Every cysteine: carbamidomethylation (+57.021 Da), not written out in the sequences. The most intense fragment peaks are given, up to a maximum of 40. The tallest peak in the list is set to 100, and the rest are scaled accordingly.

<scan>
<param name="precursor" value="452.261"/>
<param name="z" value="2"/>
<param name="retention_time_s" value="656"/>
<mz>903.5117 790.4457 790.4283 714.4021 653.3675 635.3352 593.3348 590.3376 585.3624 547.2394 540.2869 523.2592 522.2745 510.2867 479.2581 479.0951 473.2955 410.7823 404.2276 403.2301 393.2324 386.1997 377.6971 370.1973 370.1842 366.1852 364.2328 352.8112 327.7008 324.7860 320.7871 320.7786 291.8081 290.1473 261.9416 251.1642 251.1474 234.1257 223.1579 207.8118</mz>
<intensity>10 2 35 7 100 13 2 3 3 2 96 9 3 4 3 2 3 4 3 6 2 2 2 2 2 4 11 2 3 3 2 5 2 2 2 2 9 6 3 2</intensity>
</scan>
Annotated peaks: {"290.15": "y2", "403.23": "y3", "540.29": "y4", "653.37": "y5", "790.43": "y6", "251.15": "b2", "364.23": "b3", "386.20": "y3-NH3", "522.27": "y4-H2O", "523.26": "y4-NH3", "223.16": "a2", "903.51": "precursor", "479.26": "internal-IHID"}
Best candidate: IHIHIDR (confidence 99%)
Matched intensity: 75%; Protein's organism: Bos taurus; Precursor neutral mass: 902.507 Da; Residues whose order the peaks leave open: D6-R7

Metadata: Organism of origin: Bos taurus. Experimental condition: strain: Holstein (donor dams); material: pooled embryos; setting: developed in vivo; time: 8-12 cell stage. Digestion of the proteins employed trypsin. Recorded on timsTOF Pro.